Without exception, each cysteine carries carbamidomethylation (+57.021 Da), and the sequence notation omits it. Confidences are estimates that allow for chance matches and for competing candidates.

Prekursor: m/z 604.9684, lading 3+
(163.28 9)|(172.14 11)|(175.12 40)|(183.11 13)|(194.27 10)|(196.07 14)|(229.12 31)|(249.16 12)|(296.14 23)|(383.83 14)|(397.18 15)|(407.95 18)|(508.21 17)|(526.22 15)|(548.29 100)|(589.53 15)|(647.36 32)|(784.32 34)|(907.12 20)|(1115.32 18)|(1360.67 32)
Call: GTHTEINLDNAVEMIR
Confidence: 0.90
Alternatives: none in contention
Bond coverage: 6 of 15
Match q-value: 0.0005
Specificity: one end was not made by the enzyme
Explained peaks: y1 (175.12), y4 (548.29), y5 (647.36), b3 (296.14), b4 (397.18), b5 (526.22), b5-H2O (508.21), internal-LD (229.12)

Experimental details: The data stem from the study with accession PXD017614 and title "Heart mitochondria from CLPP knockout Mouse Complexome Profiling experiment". Sample source (organism): Mus musculus. Conditions of this sample: material: heart mitochondria; extract: digitonin, BN-PAGE gel slices. Enzymatic digestion was performed using trypsin. The mass spectrometer was Q Exactive. The peak lists were processed by MaxQuant, which moves fragments of known charge to their 1+ m/z.